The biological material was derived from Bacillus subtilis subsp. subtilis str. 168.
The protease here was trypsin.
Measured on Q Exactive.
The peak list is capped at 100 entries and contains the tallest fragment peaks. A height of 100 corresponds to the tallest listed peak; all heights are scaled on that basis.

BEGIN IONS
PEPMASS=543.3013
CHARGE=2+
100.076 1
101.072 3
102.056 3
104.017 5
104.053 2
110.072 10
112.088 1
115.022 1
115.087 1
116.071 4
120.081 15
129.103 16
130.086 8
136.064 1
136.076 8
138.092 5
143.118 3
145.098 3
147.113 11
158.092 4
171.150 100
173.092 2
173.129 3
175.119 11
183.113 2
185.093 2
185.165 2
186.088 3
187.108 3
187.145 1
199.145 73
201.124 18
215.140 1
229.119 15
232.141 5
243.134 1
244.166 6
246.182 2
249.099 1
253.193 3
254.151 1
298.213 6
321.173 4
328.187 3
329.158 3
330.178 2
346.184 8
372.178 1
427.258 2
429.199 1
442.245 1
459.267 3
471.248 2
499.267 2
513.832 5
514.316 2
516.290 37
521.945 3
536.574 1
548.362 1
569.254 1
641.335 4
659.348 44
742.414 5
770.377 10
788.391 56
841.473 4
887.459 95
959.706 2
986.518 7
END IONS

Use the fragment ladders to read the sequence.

The uncharged mass of the precursor at m/z 543.3013 (2+) is 1084.588 Da.

The y ions, taken from the C-terminus, build up from water plus a proton (19.018):
y1 175.119: +156.101 = R
y2 232.141: +57.022 = G
y3 346.184: +114.043 = N
y4 459.267: +113.083 = L/I
y5 516.290: +57.023 = G
y6 659.348: +143.058 = E(+14.02)
y7 788.391: +129.043 = E
y8 887.459: +99.068 = V
Spacing between the final y ion and MH+: 198.14 = a mass that would fit V + V

b series from the N-terminal end, starting value H+ (1.007):
b2 199.145: +198.138 = a mass that would fit V + V
b3 298.213: +99.068 = V
b4 427.258: +129.045 = E

Together the steps give <gap 198.138>VEE(me)GLNGR, with each open stretch written as its mass. I and L are not distinguished.

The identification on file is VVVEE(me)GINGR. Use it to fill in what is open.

The gap of 198.138 is VV, calculated 198.137.
Its calculated mass is 1084.588 Da, and the precursor gives 1084.588.

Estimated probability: 90%
Fragment matches: 175.12 [y1], 232.14 [y2], 346.18 [y3], 459.27 [y4], 516.29 [y5], 659.35 [y6], 330.18 [y6(2+)], 788.39 [y7], 887.46 [y8], 199.15 [b2], 298.21 [b3], 427.26 [b4], 158.09 [y1-NH3], 329.16 [y3-NH3], 442.25 [y4-NH3], 499.27 [y5-NH3], 641.34 [y6-H2O], 321.17 [y6-H2O(2+)], 770.38 [y7-H2O], 171.15 [a2], 201.12 [internal VE-CO], 229.12 [internal VE], 328.19 [internal VVE], 372.18 [internal VEE(me)], 429.20 [internal VEE(me)G], 471.25 [internal VVEE(me)], 102.06 [imm. E], 112.09 [imm. R-NH3]